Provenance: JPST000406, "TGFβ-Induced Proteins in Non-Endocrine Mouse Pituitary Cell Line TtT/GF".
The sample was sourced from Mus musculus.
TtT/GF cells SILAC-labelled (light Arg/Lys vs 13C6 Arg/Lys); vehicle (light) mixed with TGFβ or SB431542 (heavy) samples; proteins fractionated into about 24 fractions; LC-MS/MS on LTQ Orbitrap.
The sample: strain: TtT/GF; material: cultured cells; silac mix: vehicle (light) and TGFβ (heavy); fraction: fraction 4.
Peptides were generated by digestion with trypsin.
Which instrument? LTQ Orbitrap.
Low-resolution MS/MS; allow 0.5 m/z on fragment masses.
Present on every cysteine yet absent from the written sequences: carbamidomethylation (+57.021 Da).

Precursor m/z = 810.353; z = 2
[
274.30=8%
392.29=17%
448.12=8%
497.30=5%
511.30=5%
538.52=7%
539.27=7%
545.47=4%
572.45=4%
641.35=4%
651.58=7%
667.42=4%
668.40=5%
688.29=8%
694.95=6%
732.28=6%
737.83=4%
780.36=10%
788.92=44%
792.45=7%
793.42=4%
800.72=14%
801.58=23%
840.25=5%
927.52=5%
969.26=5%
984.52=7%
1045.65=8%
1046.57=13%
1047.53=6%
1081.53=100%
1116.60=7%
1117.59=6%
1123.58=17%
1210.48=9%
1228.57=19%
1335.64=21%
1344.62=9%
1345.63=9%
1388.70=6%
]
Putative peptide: CACFPGFELQGDGR[+6.0201] [very strong, 99%]
PTMs: a heavy SILAC label on R14
Calculated mass: 1618.6964 Da
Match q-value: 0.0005
Protein: Fibulin-2 (Fbln2, P37889)
Protein positions: 619-632
Organism: Mus musculus
Stretches of unproven order: C1-A2, G11-R14
Matched peaks: 392.29 (b3 or y4-H2O); 511.30 (a4); 538.52 (y5); 539.27 (b4); 651.58 (y6); 694.95 (y12^2); 780.36 (y7); 801.58 (prec-H2O^2); 840.25 (b7); 927.52 (y8); 969.26 (b8); 984.52 (y9); 1081.53 (y10); 1210.48 (b10); 1228.57 (y11); 1388.70 (y12)